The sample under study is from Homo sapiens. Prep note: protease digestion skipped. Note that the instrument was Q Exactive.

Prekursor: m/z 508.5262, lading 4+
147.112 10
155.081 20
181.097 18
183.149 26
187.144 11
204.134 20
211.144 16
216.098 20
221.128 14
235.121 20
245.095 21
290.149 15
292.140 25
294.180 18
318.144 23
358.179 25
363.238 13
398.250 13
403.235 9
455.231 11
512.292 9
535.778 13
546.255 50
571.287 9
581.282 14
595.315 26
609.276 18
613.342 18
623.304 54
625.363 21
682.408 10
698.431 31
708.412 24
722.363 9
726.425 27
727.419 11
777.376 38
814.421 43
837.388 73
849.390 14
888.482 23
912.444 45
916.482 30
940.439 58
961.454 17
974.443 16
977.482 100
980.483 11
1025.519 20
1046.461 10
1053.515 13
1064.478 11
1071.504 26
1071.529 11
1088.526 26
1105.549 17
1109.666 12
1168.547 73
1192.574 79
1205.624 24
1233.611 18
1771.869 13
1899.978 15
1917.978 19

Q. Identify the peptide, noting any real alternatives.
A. LQRLNTLSQYSRYGFGK (secure)

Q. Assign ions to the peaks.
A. 147.11 = y1 +K; 204.13 = y2 +G; 571.29 = y5 +YGF; 814.42 = y7 +SR; 977.48 = y8 +Y; 1105.55 = y9 +Q; 1192.57 = y10 +S; 1917.98 = y16; 398.25 = b3 +LQR; 726.43 = b6 +LNT; 1899.98 = y16-H2O; 708.41 = b6-H2O; 698.43 = a6; 512.29 = int QRLN

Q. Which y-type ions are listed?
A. y1, y2, y5, y7, y8, y9, y10 and y16.

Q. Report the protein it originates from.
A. Ameloblastin (AMBN, Q9NP70), residues 53 to 69.

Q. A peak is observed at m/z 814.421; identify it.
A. Peak m/z 814.421 -> y7: the last 7 residues (SRYGFGK), charge 1+.